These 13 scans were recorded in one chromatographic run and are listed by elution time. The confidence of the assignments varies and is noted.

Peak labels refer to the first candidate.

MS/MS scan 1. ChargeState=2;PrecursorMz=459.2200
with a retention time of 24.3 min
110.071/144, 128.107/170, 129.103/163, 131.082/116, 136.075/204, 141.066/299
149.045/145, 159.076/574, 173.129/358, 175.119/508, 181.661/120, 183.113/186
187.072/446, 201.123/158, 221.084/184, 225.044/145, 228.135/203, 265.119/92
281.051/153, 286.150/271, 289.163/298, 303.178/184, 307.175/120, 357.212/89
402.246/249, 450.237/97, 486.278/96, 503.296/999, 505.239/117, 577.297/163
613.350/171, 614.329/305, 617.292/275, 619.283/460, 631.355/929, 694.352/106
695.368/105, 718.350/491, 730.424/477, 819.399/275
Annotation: none
Best hit: unknown
Neutral mass: 916.425 Da

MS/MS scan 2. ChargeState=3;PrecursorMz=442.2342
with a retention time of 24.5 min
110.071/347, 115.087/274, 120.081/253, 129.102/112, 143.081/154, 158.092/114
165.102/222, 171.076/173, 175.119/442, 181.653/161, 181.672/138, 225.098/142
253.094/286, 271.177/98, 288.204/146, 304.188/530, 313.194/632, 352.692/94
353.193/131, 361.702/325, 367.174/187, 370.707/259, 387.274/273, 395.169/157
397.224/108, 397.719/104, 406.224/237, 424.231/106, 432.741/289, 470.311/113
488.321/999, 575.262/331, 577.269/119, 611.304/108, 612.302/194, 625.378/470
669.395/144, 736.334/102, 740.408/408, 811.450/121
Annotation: none
Best hit: no peptide assigned
Neutral mass: 1323.681 Da
Several fragments fit a peptide of similar m/z: AADHTVLR, charge 2, m/z 441.74; its peaks: b2 143.081, y1 175.119, y2 288.204, y3 387.274, b4 395.169, y4 488.321, y5 625.378, y6 740.408

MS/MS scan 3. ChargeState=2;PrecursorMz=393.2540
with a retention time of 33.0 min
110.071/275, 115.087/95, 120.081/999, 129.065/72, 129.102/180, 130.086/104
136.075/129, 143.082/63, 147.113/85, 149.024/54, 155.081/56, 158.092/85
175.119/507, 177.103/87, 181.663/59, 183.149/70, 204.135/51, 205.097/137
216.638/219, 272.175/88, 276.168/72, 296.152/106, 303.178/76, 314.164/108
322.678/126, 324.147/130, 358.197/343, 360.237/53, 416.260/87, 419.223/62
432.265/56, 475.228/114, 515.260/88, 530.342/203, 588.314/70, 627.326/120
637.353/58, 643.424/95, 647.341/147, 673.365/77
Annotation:
y1: 175.119
y3: 360.237
y5: 530.342
y6: 643.424
b2: 143.082
y1-NH3: 158.092
a2: 115.087
Best hit: AALGLGKR - likely
Neutral mass: 784.493 Da

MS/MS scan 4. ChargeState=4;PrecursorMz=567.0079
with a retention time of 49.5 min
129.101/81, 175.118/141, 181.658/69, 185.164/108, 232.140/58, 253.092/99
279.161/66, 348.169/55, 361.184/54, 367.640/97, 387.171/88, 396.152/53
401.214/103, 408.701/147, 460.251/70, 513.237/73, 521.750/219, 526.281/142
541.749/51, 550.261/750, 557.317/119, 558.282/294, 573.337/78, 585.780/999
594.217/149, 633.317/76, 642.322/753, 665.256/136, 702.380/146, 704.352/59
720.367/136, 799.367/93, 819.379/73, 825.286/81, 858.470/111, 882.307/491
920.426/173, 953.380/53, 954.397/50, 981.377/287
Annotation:
y1: 175.118
y3: 401.214
y4: 557.317
y4^2: 279.161
y7^2: 408.701
y9^2: 521.750
y9^3: 348.169
y10^2: 550.261
y11^2: 585.780
y12^2: 642.322
y14^2: 720.367
b2: 253.092
b5: 594.217
b6: 665.256
b7: 825.286
b8: 882.307
b9: 981.377
y7-NH3: 799.367
y9-NH3^2: 513.237
y10-NH3^2: 541.749
y12-H2O^2: 633.317
a9: 953.380
Best hit: DHPDEAC(+57.02)GVLAGPEGSDRPER selected as M+1 - probable
Explained intensity: 74%
Neutral mass: 2264.002 Da (M+1 peak)
Likely co-fragmented peptide: QM(+15.99)GVELVEGR, charge 2, m/z 567.28; its peaks: y2 232.140, y3 361.184, y4 460.251, y5 573.337, y6 702.380, y8 858.470

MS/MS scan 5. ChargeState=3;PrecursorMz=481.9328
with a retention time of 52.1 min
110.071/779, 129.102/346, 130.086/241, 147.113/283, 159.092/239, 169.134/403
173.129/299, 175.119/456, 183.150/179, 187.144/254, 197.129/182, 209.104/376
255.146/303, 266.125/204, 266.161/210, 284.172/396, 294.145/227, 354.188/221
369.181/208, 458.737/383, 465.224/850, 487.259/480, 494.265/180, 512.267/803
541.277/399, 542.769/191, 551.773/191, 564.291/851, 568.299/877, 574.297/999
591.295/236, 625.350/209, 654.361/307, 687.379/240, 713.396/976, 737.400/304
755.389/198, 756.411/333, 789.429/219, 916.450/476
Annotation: none
Best hit: no reliable match
Neutral mass: 1442.777 Da
Several fragments fit a peptide of similar m/z: AHGAQVM(+15.99)IEGPGHIPMHK, charge 4, m/z 482.24; its peaks: y1 147.113, b2 209.104, b3 266.125, y2 284.172, b5 465.224, y4 512.267, b6 564.291, y5 625.350

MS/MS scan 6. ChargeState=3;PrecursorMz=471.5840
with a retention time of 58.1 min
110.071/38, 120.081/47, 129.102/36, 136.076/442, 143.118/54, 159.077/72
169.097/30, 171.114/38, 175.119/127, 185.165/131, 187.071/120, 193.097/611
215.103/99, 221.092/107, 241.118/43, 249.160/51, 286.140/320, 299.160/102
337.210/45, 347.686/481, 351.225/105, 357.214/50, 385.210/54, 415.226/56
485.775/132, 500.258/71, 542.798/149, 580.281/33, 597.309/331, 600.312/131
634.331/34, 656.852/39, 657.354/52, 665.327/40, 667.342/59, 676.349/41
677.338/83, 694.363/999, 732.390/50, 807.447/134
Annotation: none
Best hit: no confident match
Neutral mass: 1411.730 Da

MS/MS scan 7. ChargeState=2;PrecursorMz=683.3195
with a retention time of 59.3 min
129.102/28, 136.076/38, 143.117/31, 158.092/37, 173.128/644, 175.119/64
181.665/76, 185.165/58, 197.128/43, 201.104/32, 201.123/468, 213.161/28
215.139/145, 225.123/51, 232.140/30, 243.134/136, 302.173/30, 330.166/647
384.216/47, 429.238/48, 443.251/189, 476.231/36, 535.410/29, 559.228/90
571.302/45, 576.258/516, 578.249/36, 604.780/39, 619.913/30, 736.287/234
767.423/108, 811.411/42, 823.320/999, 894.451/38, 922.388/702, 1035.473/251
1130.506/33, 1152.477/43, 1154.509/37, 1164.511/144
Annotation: none
Best hit: none found
Neutral mass: 1364.624 Da
Several fragments fit a peptide of similar m/z: SLEIVSC(+57.02)PSC(+57.02)GR, charge 2, m/z 682.82; its peaks: y1 175.119, b2 201.123, y2 232.140, b3 330.166, b4 443.251, y5 576.258, y6 736.287, y7 823.320, y8 922.388, y9 1035.473, y10 1164.511

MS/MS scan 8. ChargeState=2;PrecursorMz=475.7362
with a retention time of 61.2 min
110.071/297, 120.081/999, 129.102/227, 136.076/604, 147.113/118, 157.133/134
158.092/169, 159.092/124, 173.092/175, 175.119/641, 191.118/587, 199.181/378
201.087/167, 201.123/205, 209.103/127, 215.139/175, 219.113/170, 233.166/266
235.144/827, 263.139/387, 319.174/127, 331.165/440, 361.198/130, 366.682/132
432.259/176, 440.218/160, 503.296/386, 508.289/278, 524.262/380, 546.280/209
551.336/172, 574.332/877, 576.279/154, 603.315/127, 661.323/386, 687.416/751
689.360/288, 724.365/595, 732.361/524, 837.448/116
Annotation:
y2: 361.198
y3: 524.262
y4: 661.323
y4^2: 331.165
y5: 732.361
y5^2: 366.682
y6^2: 440.218
b2: 219.113
a2: 191.118
immonium H: 110.071
immonium F: 120.081
immonium Y: 136.076
immonium W: 159.092
Best hit: AFAHYRW - probable
Precursor error: +2.1 ppm
Explained intensity: 37%
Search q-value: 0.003
Taxon: Mycobacterium tuberculosis
Neutral mass: 949.458 Da
Likely co-fragmented peptide: VYIAAISGR, charge 2, m/z 475.28; its peaks: y1 175.119, b2 263.139, y3 319.174, y4 432.259, y5 503.296, y6 574.332, y7 687.416

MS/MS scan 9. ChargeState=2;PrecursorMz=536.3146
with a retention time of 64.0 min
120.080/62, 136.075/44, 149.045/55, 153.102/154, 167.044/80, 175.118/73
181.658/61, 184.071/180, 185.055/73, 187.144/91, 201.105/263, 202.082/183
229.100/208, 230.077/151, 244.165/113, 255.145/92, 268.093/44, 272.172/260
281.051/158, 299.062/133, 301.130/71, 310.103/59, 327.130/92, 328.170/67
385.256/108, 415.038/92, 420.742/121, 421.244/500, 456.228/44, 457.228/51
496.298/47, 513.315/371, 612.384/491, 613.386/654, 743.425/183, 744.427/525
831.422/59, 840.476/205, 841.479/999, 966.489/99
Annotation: none
Best hit: none found
Neutral mass: 1070.615 Da
Several fragments fit a peptide of similar m/z: NDPMVQIPR, charge 2, m/z 535.28; its peaks: y1 175.118, b2 230.077, y2 272.172, b3 327.130, y3 385.256, y4 513.315, y5 612.384, y6 743.425, y7 840.476

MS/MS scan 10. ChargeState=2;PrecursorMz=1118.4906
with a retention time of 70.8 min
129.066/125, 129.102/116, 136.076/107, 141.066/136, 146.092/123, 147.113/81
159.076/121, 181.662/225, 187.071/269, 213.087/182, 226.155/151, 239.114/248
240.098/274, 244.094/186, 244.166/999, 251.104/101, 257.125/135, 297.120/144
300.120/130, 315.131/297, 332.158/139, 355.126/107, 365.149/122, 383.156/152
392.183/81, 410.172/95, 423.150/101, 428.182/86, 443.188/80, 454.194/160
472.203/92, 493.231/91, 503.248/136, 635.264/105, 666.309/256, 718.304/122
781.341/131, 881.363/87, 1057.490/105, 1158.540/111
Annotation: none
Best hit: no reliable match
Neutral mass: 2234.967 Da
Several fragments fit a peptide of similar m/z: ADQQPDSTAYTYIDYGSDPK, charge 2, m/z 1117.99; its peaks: y1 147.113, b2 187.071, y2 244.166, b3 315.131, b4 443.188, y5 503.248, y6 666.309, y7 781.341, y9 1057.490

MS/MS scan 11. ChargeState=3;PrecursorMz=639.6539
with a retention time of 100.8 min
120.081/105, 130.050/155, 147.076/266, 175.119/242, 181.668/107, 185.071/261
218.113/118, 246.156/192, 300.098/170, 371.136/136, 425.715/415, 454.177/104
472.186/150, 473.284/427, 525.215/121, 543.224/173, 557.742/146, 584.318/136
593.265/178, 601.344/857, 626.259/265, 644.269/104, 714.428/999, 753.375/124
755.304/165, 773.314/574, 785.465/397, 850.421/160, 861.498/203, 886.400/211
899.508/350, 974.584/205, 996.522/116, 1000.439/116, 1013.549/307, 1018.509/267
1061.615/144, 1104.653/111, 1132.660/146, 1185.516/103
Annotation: none
Best hit: unassigned
Neutral mass: 1915.940 Da

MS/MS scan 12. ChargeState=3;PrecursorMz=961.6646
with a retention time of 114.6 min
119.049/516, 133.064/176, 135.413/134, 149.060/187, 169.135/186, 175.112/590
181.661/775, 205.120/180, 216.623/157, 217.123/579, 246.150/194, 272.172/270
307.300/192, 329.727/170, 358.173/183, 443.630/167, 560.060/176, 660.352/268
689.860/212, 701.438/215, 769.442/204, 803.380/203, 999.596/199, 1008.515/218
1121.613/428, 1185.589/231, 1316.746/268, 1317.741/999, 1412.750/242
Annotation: none
Best hit: none found
Neutral mass: 2881.972 Da

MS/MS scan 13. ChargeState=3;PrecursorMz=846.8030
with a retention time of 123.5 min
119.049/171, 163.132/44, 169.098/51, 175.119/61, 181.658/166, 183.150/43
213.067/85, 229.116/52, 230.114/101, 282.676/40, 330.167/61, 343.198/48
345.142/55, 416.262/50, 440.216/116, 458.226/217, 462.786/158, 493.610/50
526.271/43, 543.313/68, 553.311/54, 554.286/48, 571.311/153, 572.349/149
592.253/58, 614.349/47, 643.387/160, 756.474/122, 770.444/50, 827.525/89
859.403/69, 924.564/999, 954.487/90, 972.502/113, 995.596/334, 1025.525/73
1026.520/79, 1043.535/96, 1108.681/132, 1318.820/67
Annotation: none
Best hit: no reliable match
Neutral mass: 2537.387 Da

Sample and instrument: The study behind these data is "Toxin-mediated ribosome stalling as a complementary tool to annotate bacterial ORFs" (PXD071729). Sample source (organism): Mycobacterium tuberculosis H37Rv. Peptides were generated by digestion with trypsin. MS used: Orbitrap Eclipse.